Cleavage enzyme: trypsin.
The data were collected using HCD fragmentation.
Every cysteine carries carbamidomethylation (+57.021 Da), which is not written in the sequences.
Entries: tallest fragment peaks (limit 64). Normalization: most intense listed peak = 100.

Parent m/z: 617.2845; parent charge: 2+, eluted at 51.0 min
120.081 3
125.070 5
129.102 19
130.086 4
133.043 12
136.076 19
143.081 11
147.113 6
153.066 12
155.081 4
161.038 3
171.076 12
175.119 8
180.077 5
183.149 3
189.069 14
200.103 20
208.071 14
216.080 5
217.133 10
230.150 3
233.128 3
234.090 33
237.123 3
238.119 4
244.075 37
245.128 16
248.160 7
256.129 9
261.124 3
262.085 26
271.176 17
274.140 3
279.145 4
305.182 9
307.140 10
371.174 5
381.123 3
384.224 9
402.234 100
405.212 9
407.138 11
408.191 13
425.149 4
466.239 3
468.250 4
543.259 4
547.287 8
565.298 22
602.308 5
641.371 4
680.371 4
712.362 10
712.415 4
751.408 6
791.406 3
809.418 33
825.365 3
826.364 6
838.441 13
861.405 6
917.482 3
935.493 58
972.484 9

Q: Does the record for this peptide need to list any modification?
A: No, none to report.

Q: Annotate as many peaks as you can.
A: y1 +K = 147.11; y2 +T = 248.16; y3 +G = 305.18; y4 +P = 402.23; y5 +Y = 565.30; y6 +F = 712.36; y7 +P = 809.42; y7^2 = 405.21; y8 +Y = 972.48; b2 +CT = 262.09; b3 +Y = 425.15; y1-H2O = 129.10; y1-NH3 = 130.09; y2-H2O = 230.15; y4-H2O = 384.22; y5-H2O = 547.29; y7-H2O = 791.41; b2-H2O = 244.08; b3-H2O = 407.14; a1 = 133.04; a2 = 234.09; int(PG) = 155.08; int(PF-CO) = 217.13; int(YP-CO) = 233.13; int(PGT-H2O) = 238.12; int(PF) = 245.13; int(PGT) = 256.13; int(YP) = 261.12; int(YPF) = 408.19; imm F = 120.08; imm Y = 136.08

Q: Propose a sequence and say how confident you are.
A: CTYPFYPGTK - 99%

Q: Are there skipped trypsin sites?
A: There are none.

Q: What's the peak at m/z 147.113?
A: Peak m/z 147.113 -> y1: the last residue (K), charge 1+.

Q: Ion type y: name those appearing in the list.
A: y1, y2, y3, y4, y5, y6, y7 and y8.

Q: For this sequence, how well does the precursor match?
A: The mass error is +0.7 ppm, as the calculated m/z is 617.2841.